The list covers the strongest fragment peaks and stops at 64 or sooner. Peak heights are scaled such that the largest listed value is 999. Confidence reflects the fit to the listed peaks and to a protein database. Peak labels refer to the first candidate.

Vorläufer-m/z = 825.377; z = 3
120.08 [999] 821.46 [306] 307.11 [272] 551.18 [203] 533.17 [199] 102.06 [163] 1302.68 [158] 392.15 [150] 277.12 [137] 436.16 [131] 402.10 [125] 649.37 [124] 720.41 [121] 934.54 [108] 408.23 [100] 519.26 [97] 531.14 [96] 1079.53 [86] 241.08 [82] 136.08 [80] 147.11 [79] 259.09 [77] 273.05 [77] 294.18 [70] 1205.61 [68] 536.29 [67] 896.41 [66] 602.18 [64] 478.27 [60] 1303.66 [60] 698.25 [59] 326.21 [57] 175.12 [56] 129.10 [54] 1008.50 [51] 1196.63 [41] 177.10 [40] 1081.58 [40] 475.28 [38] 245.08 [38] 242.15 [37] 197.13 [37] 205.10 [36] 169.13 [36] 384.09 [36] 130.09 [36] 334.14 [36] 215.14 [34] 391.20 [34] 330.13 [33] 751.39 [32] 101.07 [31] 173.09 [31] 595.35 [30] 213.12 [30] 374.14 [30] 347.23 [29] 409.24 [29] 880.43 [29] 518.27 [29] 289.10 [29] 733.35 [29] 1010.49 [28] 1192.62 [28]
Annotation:
147.11 → y1
347.23 → y3
475.28 → y4
751.39 → y6
880.43 → y7
1008.50 → y8
1079.53 → y9
1192.62 → y10
273.05 → b2
402.10 → b3
531.14 → b4
602.18 → b5
129.10 → y1-H2O
130.09 → y1-NH3
384.09 → b3-H2O
330.13 → internal EEA
334.14 → internal GFE
101.07 → immonium Q
102.06 → immonium E
120.08 → immonium F
136.08 → immonium Y
Shortlist:
#1 C(pyrocam)EEEAAYGFELLAQEFEQSIK (moderate, 75%)
#2 other (very weak, 25%)
Observed mass: 2473.109 Da

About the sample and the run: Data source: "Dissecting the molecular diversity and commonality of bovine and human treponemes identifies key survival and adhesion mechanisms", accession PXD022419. Sample conditions: material: cell pellet. The sample was digested using trypsin. MS used: Q Exactive.